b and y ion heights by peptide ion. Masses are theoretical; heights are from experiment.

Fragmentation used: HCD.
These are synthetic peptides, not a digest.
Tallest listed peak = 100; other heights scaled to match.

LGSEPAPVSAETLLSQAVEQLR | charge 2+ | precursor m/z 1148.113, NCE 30
<peaks>
{175.119, 27.3} y1
{288.203, 9.3} y2
{387.187, 17.7} b4
{416.262, 23.5} y3
{545.304, 44.4} y4
{555.277, 12.3} b6
{644.373, 25.9} y5
{715.410, 35.0} y6
{822.452, 25.5} y15 2+
{843.468, 20.3} y7
{906.497, 41.6} y17 2+
{930.500, 100.0} y8
{1043.584, 60.4} y9
{1156.668, 28.5} y10
{1257.716, 42.1} y11
{1386.759, 31.9} y12
{1457.796, 18.6} y13
{1544.828, 15.6} y14
{1643.896, 37.8} y15
{1811.986, 18.9} y17
</peaks>

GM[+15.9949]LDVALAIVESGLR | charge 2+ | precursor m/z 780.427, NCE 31
<peaks>
{175.119, 8.3} y1
{205.064, 68.6} b2
{288.203, 1.6} y2
{318.148, 16.4} b3
{345.224, 7.0} y3
{432.257, 22.1} y4
{433.175, 33.9} b4
{532.244, 17.3} b5
{561.299, 21.3} y5
{603.281, 16.3} b6
{660.367, 45.2} y6
{678.398, 0.5} y13 2+
{716.365, 9.3} b7
{773.452, 55.3} y7
{787.402, 9.5} b8
{844.489, 91.7} y8
{900.486, 3.1} b9
{957.573, 66.4} y9
{1028.610, 100.0} y10
{1127.678, 26.6} y11
{1242.705, 27.8} y12
{1355.789, 16.6} y13
</peaks>

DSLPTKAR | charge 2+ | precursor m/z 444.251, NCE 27
<peaks>
{175.119, 7.6} y1
{203.066, 12.8} b2
{286.679, 45.5} y5 2+
{316.150, 2.4} b3
{343.221, 13.4} y6 2+
{374.251, 2.4} y3
{386.737, 9.3} y7 2+
{475.299, 6.5} y4
{572.352, 100.0} y5
{685.436, 4.0} y6
</peaks>

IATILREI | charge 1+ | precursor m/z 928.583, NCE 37
<peaks>
{185.128, 36.7} b2
{286.176, 94.6} b3
{399.260, 24.1} b4
{530.330, 12.3} y4
{668.445, 17.2} b6
{797.488, 9.7} b7
{815.499, 100.0} y7
</peaks>

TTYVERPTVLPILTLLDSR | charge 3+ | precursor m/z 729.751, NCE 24
<peaks>
{175.119, 3.6} y1
{203.103, 23.5} b2
{262.151, 13.0} y2
{366.166, 5.3} b3
{377.178, 15.0} y3
{465.234, 4.7} b4
{490.262, 36.5} y4
{514.311, 100.0} y9 2+
{524.277, 17.9} b9 2+
{570.853, 10.5} y10 2+
{580.819, 36.2} b10 2+
{603.346, 20.2} y5
{629.346, 36.5} b11 2+
{685.888, 25.7} b12 2+
{704.394, 58.4} y6
{742.430, 20.0} b13 2+
{792.953, 11.8} b14 2+
{817.478, 32.8} y7
{862.009, 5.6} y15 2+
{911.543, 11.6} y16 2+
{993.075, 29.6} y17 2+
{1027.615, 51.6} y9
{1047.547, 23.6} b9
{1160.631, 39.4} b10
</peaks>

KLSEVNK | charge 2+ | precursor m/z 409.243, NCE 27
<peaks>
{147.113, 44.2} y1
{242.186, 8.0} b2
{261.156, 28.9} y2
{360.224, 14.0} y3
{458.261, 6.0} b4
{489.267, 1.7} y4
{557.329, 10.9} b5
{576.299, 100.0} y5
{671.372, 11.6} b6
{689.383, 88.6} y6
</peaks>

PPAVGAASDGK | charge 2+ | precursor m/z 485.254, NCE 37
<peaks>
{147.113, 43.3} y1
{195.113, 20.5} b2
{204.134, 100.0} y2
{266.150, 21.7} b3
{319.161, 16.6} y3
{365.218, 18.2} b4
{406.193, 22.4} y4
{436.727, 29.5} y10 2+
{477.230, 21.9} y5
{548.267, 18.4} y6
{605.289, 71.7} y7
{704.357, 54.3} y8
{766.373, 24.9} b9
{775.394, 52.9} y9
{872.447, 63.3} y10
</peaks>

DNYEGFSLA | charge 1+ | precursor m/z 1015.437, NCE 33
<peaks>
{203.139, 9.5} y2
{230.077, 100.0} b2
{290.171, 4.2} y3
{393.140, 40.3} b3
{437.239, 1.3} y4
{494.261, 1.1} y5
{522.183, 11.9} b4
{579.205, 17.8} b5
{726.273, 6.1} b6
{813.305, 2.8} b7
</peaks>

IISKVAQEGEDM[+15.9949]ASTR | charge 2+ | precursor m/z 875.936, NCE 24
<peaks>
{227.175, 12.4} b2
{442.302, 16.6} b4
{541.371, 46.9} b5
{581.271, 28.9} y5
{612.408, 21.0} b6
{696.298, 15.3} y6
{719.336, 20.2} y13 2+
{740.466, 22.9} b7
{762.852, 95.2} y14 2+
{819.394, 13.7} y15 2+
{869.509, 26.5} b8
{882.362, 54.9} y8
{1011.405, 29.0} y9
{1055.573, 13.6} b10
{1139.463, 38.9} y10
{1170.600, 16.0} b11
{1210.500, 100.0} y11
{1309.569, 43.7} y12
</peaks>

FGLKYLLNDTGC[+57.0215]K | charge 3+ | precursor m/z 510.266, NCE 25
<peaks>
{147.113, 16.0} y1
{205.097, 16.9} b2
{318.181, 7.2} b3
{347.645, 16.5} y6 2+
{361.715, 10.9} b6 2+
{364.165, 26.6} y3
{404.187, 6.3} y7 2+
{418.257, 12.6} b7 2+
{446.276, 8.2} b4
{465.213, 46.4} y4
{475.279, 11.1} b8 2+
{532.792, 11.7} b9 2+
{580.240, 59.6} y5
{609.340, 17.1} b5
{662.850, 29.6} y11 2+
{691.361, 69.9} y12 2+
{694.282, 100.0} y6
{722.424, 93.5} b6
{807.367, 11.8} y7
{835.508, 33.1} b7
{1083.514, 7.2} y9
</peaks>

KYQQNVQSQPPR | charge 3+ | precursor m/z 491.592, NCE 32
<peaks>
{175.119, 16.7} y1
{185.116, 9.3} y3 2+
{210.616, 0.3} b3 2+
{249.145, 0.2} y4 2+
{272.172, 10.3} y2
{274.645, 3.4} b4 2+
{292.166, 7.9} b2
{292.661, 0.5} y5 2+
{331.666, 15.9} b5 2+
{356.690, 1.2} y6 2+
{369.224, 100.0} y3
{381.201, 8.1} b6 2+
{406.225, 0.4} y7 2+
{420.224, 13.0} b3
{445.230, 0.8} b7 2+
{488.746, 2.3} b8 2+
{497.283, 17.9} y4
{548.283, 14.3} b4
{584.315, 96.9} y5
{601.302, 1.1} b10 2+
{662.326, 32.9} b5
{712.374, 50.5} y6
{761.394, 17.3} b6
{811.442, 2.8} y7
{889.453, 3.1} b7
{925.485, 0.4} y8
{976.485, 1.1} b8
{1104.543, 0.4} b9
</peaks>

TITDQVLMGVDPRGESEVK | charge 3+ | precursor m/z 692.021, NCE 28
<peaks>
{147.113, 10.7} y1
{215.139, 35.5} b2
{246.181, 11.4} y2
{316.187, 6.0} b3
{431.214, 2.1} b4
{451.241, 56.6} y8 2+
{462.256, 1.9} y4
{559.272, 2.7} b5
{586.799, 16.9} y11 2+
{648.320, 2.5} y6
{652.319, 21.9} y12 2+
{658.341, 6.6} b6
{708.861, 46.7} y13 2+
{758.395, 25.8} y14 2+
{822.425, 15.8} y15 2+
{879.938, 24.0} y16 2+
{901.474, 38.0} y8
{902.465, 16.6} b8
{930.462, 100.0} y17 2+
{1115.569, 2.2} y10
{1172.591, 8.8} y11
{1173.582, 2.8} b11
{1303.631, 5.7} y12
{1416.715, 2.5} y13
</peaks>

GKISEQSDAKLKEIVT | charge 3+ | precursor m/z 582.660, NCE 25
<peaks>
{120.066, 33.8} y1
{186.124, 66.4} b2
{219.134, 18.9} y2
{299.208, 24.8} b3
{322.174, 3.9} b6 2+
{332.218, 1.0} y3
{365.690, 1.9} b7 2+
{386.240, 5.9} b4
{415.771, 2.1} y7 2+
{423.204, 3.6} b8 2+
{451.289, 51.6} y8 2+
{458.722, 2.3} b9 2+
{515.282, 7.0} b5
{522.770, 1.9} b10 2+
{552.319, 1.3} y10 2+
{579.312, 5.8} b11 2+
{589.356, 3.9} y5
{616.348, 9.1} y11 2+
{643.341, 8.1} b6
{643.359, 8.1} b12 2+
{680.870, 9.0} y12 2+
{702.440, 9.8} y6
{707.880, 18.7} b13 2+
{724.386, 76.2} y13 2+
{764.422, 40.6} b14 2+
{780.928, 100.0} y14 2+
{813.957, 50.0} b15 2+
{830.535, 2.9} y7
{845.400, 30.2} b8
{901.572, 1.3} y8
{916.437, 5.0} b9
{1103.631, 1.4} y10
</peaks>